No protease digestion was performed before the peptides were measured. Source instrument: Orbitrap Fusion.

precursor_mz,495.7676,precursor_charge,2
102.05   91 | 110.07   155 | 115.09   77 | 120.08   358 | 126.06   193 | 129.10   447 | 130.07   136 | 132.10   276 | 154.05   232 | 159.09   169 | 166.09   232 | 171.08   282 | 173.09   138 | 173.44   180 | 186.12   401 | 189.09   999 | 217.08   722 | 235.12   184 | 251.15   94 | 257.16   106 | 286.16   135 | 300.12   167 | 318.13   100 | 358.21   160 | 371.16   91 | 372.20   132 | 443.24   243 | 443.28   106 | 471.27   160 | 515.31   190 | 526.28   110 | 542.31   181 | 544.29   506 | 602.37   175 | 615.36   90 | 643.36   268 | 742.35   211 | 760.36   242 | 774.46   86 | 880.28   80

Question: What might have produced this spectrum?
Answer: SETAGKWVL
Reliability: 99%
Also possible: none close

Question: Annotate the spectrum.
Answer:
| m/z | ion |
|---|---|
| 189.09 | a2 |
| 217.08 | b2 |
| 132.10 | y1 |
| 443.24 | y8-H2O++ |
| 760.36 | b7 |
| 742.35 | b7-H2O |
| 602.37 | y5 |
| 159.09 | imm W |
| 300.12 | b3-H2O |
| 471.27 | internal-GKWV |
| 358.21 | internal-TAGK |
| 372.20 | internal-GKW |
| 257.16 | internal-AGK |
| 318.13 | b3 |
| 371.16 | b4-H2O |
| 102.05 | imm E |
| 774.46 | y7 |

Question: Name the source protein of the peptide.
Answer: Epidermal growth factor receptor kinase substrate 8-like protein 1 (EPS8L1, Q8TE68), residues 476 to 484.

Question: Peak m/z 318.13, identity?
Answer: m/z 318.13 is b3: the first 3 residues (SET), charge 1+.

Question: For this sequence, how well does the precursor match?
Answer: Calc. m/z 495.7664, error +2.5 ppm.

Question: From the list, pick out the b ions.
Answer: b2, b3 and b7.